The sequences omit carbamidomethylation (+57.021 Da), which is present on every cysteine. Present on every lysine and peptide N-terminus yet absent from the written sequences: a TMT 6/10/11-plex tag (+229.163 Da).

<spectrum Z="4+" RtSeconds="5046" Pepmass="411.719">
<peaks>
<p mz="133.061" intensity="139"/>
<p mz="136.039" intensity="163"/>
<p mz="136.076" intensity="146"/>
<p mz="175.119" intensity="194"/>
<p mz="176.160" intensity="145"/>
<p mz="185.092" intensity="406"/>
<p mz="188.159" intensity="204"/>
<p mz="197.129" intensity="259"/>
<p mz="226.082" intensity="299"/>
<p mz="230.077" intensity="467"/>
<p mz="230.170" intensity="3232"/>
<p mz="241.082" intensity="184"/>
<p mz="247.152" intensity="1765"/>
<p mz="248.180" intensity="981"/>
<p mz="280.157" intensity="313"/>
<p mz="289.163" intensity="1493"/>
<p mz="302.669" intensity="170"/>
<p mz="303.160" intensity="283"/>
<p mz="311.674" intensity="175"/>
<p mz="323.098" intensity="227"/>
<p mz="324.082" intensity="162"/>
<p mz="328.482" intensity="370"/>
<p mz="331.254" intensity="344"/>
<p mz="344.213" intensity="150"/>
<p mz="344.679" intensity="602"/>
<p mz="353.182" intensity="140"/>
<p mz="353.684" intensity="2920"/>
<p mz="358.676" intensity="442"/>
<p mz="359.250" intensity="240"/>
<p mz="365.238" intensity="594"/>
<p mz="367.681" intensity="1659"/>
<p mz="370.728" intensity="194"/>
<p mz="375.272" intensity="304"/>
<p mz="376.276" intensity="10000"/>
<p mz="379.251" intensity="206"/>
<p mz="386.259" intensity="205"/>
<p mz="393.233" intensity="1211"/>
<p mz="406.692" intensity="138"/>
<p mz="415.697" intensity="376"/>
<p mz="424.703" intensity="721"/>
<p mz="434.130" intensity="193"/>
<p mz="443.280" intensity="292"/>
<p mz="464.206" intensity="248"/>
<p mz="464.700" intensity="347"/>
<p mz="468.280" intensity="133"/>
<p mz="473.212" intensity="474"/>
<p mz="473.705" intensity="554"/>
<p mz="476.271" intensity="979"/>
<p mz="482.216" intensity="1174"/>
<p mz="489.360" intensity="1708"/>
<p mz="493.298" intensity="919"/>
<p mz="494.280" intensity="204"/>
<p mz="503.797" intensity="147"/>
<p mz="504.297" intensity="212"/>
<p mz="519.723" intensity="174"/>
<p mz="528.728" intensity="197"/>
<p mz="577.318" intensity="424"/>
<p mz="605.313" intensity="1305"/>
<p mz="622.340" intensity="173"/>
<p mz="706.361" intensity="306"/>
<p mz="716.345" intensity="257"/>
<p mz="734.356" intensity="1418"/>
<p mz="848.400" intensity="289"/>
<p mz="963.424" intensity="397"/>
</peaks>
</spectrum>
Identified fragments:
  376.276 y1
  476.271 b2
  605.313 b3
  848.400 b6
  359.250 y1-NH3
  577.318 a3
  230.170 cleaved tag
Leading candidate: VM(ox)EAGDFICK [highly likely, 85%] or VM(ox)EAGDFCIK [less likely, 5%]
The order of two neighbouring residues is in doubt.
PTMs: oxidation on M2; Elemental formula: C66[13C]8H120N14[15N]2O21S2; Calculated mass: 1642.8464 Da; Backbone bonds with an ion: 4 of 9; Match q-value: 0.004; Order taken from the database: V1-M2, A4-D6, F7-C9

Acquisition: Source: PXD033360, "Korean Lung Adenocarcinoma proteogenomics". In terms of species, the sample is from Homo sapiens. The sample: material: lung tissue; clinical group: never-smoker lung adenocarcinoma without EGFR or ALK alteration; extract: tryptic peptides, high-pH reversed-phase fraction, global proteome; fraction: 3. Digested with trypsin. Instrument: Q Exactive; fragmentation: HCD.